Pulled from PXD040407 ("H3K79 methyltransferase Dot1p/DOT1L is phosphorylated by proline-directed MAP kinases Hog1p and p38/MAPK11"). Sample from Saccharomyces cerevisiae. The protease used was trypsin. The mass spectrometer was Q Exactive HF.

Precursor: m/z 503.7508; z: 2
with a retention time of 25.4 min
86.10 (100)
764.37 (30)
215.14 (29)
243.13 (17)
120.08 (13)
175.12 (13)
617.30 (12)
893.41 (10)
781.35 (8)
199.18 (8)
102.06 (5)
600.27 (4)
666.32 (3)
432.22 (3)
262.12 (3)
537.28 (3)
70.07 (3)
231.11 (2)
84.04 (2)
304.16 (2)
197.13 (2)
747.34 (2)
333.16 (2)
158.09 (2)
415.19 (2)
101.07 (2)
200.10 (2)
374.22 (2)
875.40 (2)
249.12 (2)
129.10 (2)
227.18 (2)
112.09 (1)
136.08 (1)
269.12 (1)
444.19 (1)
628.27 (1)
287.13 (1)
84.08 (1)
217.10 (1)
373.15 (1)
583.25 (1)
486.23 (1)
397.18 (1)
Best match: IEFNAQER
Match probability: 0.99
PTMs: none
Formula: C43H67N13O15
Monoisotopic mass: 1005.4880 Da
Share of listed intensity explained: 84%
Backbone bonds with an ion: 6 of 7
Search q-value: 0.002
Protein: Myosin tail region-interacting protein MTI1 (BBC1, P47068)
Position in protein: 907-914
Organism: Saccharomyces cerevisiae
Measured neutral mass: 1005.487 Da
Residues whose order the peaks leave open: N4-A5
Identified fragments: 84.04 [E-H2O immonium], 86.10 [L/I immonium], 101.07 [Q immonium], 102.06 [E immonium], 112.09 [R-NH3 immonium], 120.08 [F immonium], 158.09 [y1-NH3], 175.12 [y1], 200.10 [int(AQ)], 215.14 [a2], 243.13 [b2], 262.12 [int(FN)], 287.13 [y2-NH3], 304.16 [y2], 333.16 [int(FNA)], 415.19 [y3-NH3], 432.22 [y3], 486.23 [b4-H2O], 600.27 [y5-NH3], 617.30 [y5], 747.34 [y6-NH3], 764.37 [y6], 875.40 [y7-H2O], 893.41 [y7]